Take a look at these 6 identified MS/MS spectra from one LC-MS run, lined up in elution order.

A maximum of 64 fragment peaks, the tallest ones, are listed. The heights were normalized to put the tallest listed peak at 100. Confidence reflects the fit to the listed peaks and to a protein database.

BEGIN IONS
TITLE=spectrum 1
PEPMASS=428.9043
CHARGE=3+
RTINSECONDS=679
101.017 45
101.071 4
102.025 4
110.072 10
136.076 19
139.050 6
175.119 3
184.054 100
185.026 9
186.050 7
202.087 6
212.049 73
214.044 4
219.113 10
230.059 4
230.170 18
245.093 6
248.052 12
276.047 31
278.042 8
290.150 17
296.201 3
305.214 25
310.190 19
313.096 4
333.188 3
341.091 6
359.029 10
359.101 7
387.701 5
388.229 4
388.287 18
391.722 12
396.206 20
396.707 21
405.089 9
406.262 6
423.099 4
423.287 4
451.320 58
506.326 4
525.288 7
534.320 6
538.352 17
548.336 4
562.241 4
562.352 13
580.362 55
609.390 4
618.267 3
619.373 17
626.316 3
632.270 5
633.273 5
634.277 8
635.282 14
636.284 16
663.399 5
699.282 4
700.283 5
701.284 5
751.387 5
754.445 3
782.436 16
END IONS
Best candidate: (+304.21)-TQPEHNVR [fairly high]
Peak annotations:
* 101.071 = imm Q
* 110.072 = imm H
* 175.119 = y1
* 305.214 = whole tag
* 388.229 = y3
* 406.262 = b1
* 506.326 = a2
* 525.288 = y4
* 534.320 = b2
* 751.387 = y6

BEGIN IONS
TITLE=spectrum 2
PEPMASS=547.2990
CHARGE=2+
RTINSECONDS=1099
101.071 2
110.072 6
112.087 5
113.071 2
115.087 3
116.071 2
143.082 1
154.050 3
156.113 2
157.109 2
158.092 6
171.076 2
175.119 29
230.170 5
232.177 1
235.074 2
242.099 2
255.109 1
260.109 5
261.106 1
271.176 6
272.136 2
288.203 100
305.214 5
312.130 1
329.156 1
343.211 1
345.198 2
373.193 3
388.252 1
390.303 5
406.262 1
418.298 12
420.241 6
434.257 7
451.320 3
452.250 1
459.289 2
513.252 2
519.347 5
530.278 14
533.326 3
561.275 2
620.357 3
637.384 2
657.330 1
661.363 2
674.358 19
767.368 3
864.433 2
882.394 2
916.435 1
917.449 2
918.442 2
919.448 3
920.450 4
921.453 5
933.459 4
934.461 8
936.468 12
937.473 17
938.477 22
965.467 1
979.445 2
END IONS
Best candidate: (+304.21)-DLSQGNR [fairly high]
Peak annotations:
* 101.071 = imm Q
* 112.087 = imm R-17
* 157.109 = y1-18
* 158.092 = y1-17
* 175.119 = y1
* 272.136 = y2-17
* 305.214 = whole tag
* 329.156 = y3-17
* 420.241 = b1
* 533.326 = b2
* 561.275 = y5
* 620.357 = b3
* 657.330 = y6-17
* 674.358 = y6

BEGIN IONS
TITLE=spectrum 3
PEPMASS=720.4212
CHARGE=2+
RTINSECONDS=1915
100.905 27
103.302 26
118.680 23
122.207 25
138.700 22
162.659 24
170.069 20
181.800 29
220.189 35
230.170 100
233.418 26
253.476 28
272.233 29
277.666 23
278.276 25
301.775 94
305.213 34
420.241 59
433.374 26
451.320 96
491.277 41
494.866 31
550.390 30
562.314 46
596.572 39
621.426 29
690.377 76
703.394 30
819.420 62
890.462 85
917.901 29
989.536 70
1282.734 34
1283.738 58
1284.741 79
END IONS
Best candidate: (+304.21)-DAAQEAVK(+304.21) [high]
Peak annotations:
* 305.213 = whole tag
* 420.241 = b1
* 451.320 = y1
* 491.277 = b2
* 550.390 = y2
* 562.314 = b3
* 621.426 = y3
* 690.377 = b4
* 819.420 = b5
* 890.462 = b6
* 989.536 = b7

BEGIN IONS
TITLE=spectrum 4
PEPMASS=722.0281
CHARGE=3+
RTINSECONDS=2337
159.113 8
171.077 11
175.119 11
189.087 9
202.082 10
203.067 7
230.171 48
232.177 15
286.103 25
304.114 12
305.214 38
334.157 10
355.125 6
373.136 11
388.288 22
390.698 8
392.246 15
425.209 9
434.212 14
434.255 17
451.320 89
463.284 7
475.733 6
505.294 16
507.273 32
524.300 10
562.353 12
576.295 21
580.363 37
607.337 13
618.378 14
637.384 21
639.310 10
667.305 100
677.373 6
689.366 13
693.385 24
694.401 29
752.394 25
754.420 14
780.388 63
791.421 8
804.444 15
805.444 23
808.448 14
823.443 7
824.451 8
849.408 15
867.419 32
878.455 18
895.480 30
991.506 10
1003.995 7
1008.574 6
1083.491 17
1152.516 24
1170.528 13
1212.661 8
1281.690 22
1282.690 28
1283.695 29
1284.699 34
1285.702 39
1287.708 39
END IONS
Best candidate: (+304.21)-SDC(+57.02)ISTDSVSNNEK(+304.21) [high]
Peak annotations:
* 171.077 = int(ST-18)
* 189.087 = int(ST)
* 202.082 = int(SN)
* 203.067 = int(DS)
* 286.103 = int(STD-18)
* 304.114 = int(STD)
* 305.214 = whole tag
* 392.246 = b1
* 451.320 = y1
* 507.273 = b2
* 562.353 = y2-18
* 580.363 = y2
* 639.310 = a3
* 667.305 = b3
* 677.373 = y3-17
* 694.401 = y3
* 752.394 = a4
* 780.388 = b4
* 791.421 = y4-17
* 808.448 = y4
* 849.408 = b5-18
* 867.419 = b5
* 878.455 = y5-17
* 895.480 = y5
* 1083.491 = b7
* 1152.516 = b8-18
* 1170.528 = b8
Likely interfering peptide: (+304.21)-EALADGEK(+304.21) (2+), giving b2 505.294, b3 618.378, y3 637.384, b5 804.444, y5 823.443

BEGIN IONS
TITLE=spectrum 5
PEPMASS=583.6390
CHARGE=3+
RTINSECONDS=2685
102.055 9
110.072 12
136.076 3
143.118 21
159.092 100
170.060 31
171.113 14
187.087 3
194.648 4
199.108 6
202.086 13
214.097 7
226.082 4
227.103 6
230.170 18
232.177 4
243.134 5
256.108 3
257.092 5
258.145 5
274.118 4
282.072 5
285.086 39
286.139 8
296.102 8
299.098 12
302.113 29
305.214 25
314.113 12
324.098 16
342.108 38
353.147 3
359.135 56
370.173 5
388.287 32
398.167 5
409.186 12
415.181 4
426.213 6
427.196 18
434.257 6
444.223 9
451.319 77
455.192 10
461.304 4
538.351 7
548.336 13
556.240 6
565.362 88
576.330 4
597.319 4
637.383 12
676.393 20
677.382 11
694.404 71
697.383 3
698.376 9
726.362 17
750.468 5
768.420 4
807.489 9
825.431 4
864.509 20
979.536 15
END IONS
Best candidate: (+304.21)-EYEVPEC(+57.02)SK(+304.21) [fairly high]
Peak annotations:
* 102.055 = imm E
* 136.076 = imm Y
* 305.214 = whole tag
* 434.257 = b1
* 451.319 = y1
* 538.351 = y2
* 597.319 = b2
* 698.376 = y3
* 726.362 = b3
* 825.431 = b4

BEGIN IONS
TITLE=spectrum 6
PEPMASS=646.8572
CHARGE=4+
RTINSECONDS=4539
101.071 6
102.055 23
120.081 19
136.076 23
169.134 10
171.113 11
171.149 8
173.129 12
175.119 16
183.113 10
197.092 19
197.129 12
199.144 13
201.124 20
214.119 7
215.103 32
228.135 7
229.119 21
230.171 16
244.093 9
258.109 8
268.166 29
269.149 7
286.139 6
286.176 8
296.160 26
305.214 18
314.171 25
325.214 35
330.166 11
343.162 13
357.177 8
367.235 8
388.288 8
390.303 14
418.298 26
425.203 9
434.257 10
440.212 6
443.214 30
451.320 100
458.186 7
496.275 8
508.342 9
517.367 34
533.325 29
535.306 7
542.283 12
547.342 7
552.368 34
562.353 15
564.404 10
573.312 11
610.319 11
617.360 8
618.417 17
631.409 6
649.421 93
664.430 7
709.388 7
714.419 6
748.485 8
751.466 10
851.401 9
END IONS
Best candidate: (+42.01)-ATVEVEQVTPVAVENVEVPTK(+304.21) [fairly high]
Species: Arabidopsis thaliana
Peak annotations:
* 101.071 = imm Q
* 102.055 = imm E
* 169.134 = int(PV-28)
* 171.113 = int(VA)
* 173.129 = int(TV-28)
* 183.113 = int(TV-18)
* 197.092 = b2-18
* 197.129 = int(PV)
* 201.124 = int(TV)
* 214.119 = int(NV)
* 215.103 = b2
* 228.135 = int(QV)
* 229.119 = int(VE)
* 244.093 = int(EN)
* 258.109 = int(EQ)
* 268.166 = int(PVA)
* 286.176 = a3
* 296.160 = b3-18
* 305.214 = whole tag
* 314.171 = b3
* 325.214 = y3^2+
* 330.166 = int(TVE)
* 343.162 = int(VEN)
* 357.177 = int(VEQ)
* 367.235 = int(PVAV)
* 425.203 = b4-18
* 443.214 = b4
* 451.320 = y1
* 496.275 = int(PVAVE)
* 542.283 = b5
* 552.368 = y2
* 610.319 = int(PVAVEN)
* 631.409 = y3-18
* 649.421 = y3
* 748.485 = y4

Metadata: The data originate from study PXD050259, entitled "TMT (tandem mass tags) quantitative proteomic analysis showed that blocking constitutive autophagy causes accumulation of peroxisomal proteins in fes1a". The sample under study is from Arabidopsis thaliana. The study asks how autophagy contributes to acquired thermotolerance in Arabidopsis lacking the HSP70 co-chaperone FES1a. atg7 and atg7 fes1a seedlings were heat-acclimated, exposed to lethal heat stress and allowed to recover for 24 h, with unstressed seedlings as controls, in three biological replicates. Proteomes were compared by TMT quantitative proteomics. Experimental condition: material: seedlings; medium: MS solid medium. Enzyme: trypsin. Measured on Q Exactive HF (HCD).